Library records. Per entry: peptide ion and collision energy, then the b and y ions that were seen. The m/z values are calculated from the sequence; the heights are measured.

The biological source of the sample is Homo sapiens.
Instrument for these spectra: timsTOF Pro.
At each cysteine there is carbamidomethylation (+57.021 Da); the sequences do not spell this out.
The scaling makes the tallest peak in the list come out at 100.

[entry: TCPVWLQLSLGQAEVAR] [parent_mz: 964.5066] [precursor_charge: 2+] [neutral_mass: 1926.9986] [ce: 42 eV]
M/Z I(rel) Annotation
458.207 24 b(4)
545.304 100 y(5)
730.384 44 y(7)
843.468 50 y(8)
885.429 37 b(7)
930.500 47 y(9)
998.513 52 b(8)
1043.584 41 y(10)
1171.643 86 y(11)
1284.727 49 y(12)
$$$$

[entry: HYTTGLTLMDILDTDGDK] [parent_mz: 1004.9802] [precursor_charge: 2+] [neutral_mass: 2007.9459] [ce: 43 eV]
M/Z I(rel) Annotation
301.130 52 b(2)
503.225 37 b(4)
650.263 51 y(6)
673.330 100 b(6)
763.347 49 y(7)
774.378 49 b(7)
876.431 31 y(8)
887.462 12 b(8)
991.458 79 y(9)
1122.498 45 y(10)
1133.530 16 b(10)
1506.736 35 y(14)
$$$$

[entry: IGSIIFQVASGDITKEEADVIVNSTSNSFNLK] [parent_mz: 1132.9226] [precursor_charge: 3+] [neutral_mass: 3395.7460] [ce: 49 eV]
M/Z I(rel) Annotation
371.229 69 b(4)
484.313 17 b(5)
556.273 71 y(10)^2+
605.807 52 y(11)^2+
608.340 35 y(5)
662.349 47 y(12)^2+
722.383 36 y(6)
759.440 51 b(7)
809.415 33 y(7)
830.451 100 b(16)^2+
858.508 33 b(8)
894.973 69 b(17)^2+
910.463 38 y(8)
929.545 42 b(9)
988.005 34 b(19)^2+
997.495 56 y(9)
1037.539 18 b(20)^2+
1073.599 11 b(11)
1094.081 42 b(21)^2+
1111.538 61 y(10)
1143.615 41 b(22)^2+
1188.626 28 b(12)
1210.606 76 y(11)
1234.611 18 y(23)^2+
1270.130 62 y(24)^2+
1319.664 36 y(25)^2+
1323.690 32 y(12)
1395.214 32 b(27)^2+
1422.759 49 y(13)
1457.227 40 y(27)^2+
$$$$

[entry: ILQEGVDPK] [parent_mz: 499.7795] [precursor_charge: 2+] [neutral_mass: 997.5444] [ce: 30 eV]
M/Z I(rel) Annotation
227.175 12 b(2)
244.166 28 y(2)
355.234 20 b(3)
359.193 20 y(3)
458.261 14 y(4)
484.277 25 b(4)
515.282 38 y(5)
640.366 8 b(6)
644.325 60 y(6)
755.393 9 b(7)
772.384 100 y(7)
885.468 44 y(8)
$$$$

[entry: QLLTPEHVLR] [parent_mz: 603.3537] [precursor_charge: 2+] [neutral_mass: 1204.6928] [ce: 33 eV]
M/Z I(rel) Annotation
355.234 47 b(3)
456.282 25 b(4)
524.330 40 y(4)
653.373 25 y(5)
682.377 25 b(6)
750.426 100 y(6)
851.473 65 y(7)
964.557 42 y(8)
1077.641 39 y(9)
$$$$

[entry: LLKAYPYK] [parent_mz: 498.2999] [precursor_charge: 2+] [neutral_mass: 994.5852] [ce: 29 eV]
M/Z I(rel) Annotation
407.229 53 y(3)
570.292 50 y(4)
641.329 41 y(5)
769.424 100 y(6)
882.508 27 y(7)
$$$$

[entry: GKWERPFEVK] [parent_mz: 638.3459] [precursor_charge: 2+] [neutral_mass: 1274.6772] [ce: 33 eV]
M/Z I(rel) Annotation
246.181 70 y(2)
372.203 60 b(3)
375.224 53 y(3)
501.246 24 b(4)
619.345 38 y(5)
657.347 96 b(5)
775.446 38 y(6)
901.468 22 b(7)
904.489 86 y(7)
1030.510 100 b(8)
1090.568 30 y(8)
1129.579 30 b(9)
$$$$

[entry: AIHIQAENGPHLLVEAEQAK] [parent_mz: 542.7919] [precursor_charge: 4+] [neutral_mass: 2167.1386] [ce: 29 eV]
M/Z I(rel) Annotation
322.187 65 b(3)
346.208 80 y(3)
435.271 43 b(4)
475.251 56 y(4)
546.288 53 y(5)
563.330 46 b(5)
584.797 77 b(11)^2+
634.367 100 b(6)
641.339 92 b(12)^2+
646.354 9 y(12)^2+
675.331 72 y(6)
697.881 87 b(13)^2+
703.375 64 y(13)^2+
763.410 76 b(7)
774.399 46 y(7)
811.936 57 b(15)^2+
877.453 33 b(8)
$$$$

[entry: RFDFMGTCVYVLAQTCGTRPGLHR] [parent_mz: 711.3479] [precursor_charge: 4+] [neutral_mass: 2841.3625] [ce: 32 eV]
M/Z I(rel) Annotation
304.177 31 b(2)
377.671 54 b(6)^2+
419.204 31 b(3)
557.744 31 b(9)^2+
566.272 23 b(4)
577.796 39 y(10)^2+
579.336 60 y(5)
639.276 65 b(10)^2+
641.825 88 y(11)^2+
677.344 73 y(12)^2+
688.810 25 b(11)^2+
697.313 24 b(5)
733.886 63 y(13)^2+
754.334 42 b(6)
780.871 49 b(13)^2+
783.420 49 y(14)^2+
855.382 31 b(7)
864.952 100 y(15)^2+
895.424 63 b(15)^2+
914.486 39 y(16)^2+
994.501 39 y(17)^2+
1015.412 30 b(8)
1114.481 31 b(9)
1277.544 30 b(10)
1334.633 23 b(23)^2+
1376.613 30 b(11)
$$$$

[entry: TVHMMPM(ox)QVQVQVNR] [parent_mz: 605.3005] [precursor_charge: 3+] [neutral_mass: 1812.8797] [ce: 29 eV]
M/Z I(rel) Annotation
338.182 51 b(3)
388.230 100 y(3)
469.223 59 b(4)
486.709 25 b(8)^2+
516.289 35 y(4)
600.263 54 b(5)
600.272 48 b(10)^2+
615.357 60 y(5)
697.316 60 b(6)
743.416 83 y(6)
842.484 51 y(7)
844.351 41 b(7)
970.543 45 y(8)
972.410 20 b(8)
1071.478 38 b(9)
$$$$

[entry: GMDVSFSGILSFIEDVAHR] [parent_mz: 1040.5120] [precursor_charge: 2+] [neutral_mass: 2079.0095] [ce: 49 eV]
M/Z I(rel) Annotation
304.096 29 b(3)
383.215 77 y(3)
403.165 90 b(4)
482.283 100 y(4)
490.197 91 b(5)
597.310 24 y(5)
637.265 47 b(6)
724.297 56 b(7)
726.353 40 y(6)
781.319 58 b(8)
839.437 60 y(7)
894.403 65 b(9)
986.505 52 y(8)
1007.487 55 b(10)
1073.537 57 y(9)
1186.621 75 y(10)
1299.706 36 y(11)
1356.727 29 y(12)
1443.759 19 y(13)
1590.828 61 y(14)
$$$$